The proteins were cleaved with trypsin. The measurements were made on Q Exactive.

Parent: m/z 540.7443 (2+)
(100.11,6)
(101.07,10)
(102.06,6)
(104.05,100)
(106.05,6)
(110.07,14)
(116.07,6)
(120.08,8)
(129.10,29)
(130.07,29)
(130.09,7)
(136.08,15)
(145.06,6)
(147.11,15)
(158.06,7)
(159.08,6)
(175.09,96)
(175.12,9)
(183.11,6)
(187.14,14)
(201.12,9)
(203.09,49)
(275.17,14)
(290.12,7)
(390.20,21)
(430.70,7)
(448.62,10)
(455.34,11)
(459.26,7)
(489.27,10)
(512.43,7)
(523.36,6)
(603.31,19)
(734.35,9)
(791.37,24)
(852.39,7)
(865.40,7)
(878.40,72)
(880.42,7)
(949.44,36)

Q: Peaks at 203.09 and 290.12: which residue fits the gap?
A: Peak-to-peak difference 87.03; matches serine (S), residue mass 87.03.

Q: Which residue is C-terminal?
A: Lysine, written K.

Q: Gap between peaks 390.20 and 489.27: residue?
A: The gap equals 99.07 and corresponds to valine (V), which has a residue mass of 99.07.

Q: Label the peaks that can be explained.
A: 147.11 (y1), 275.17 (y3), 390.20 (y4), 489.27 (y5), 603.31 (y6), 734.35 (y7), 791.37 (y8), 878.40 (y9), 949.44 (y10), 203.09 (b2), 290.12 (b3), 129.10 (y1-H2O), 130.09 (y1-NH3), 430.70 (y9-H2O++), 175.09 (a2), 145.06 (int. SG), 159.08 (int. AS), 104.05 (Imm-M)

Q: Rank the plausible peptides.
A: {"MASGMNVDAGK": 0.99}

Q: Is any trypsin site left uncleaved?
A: None were missed.

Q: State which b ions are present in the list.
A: b2 and b3.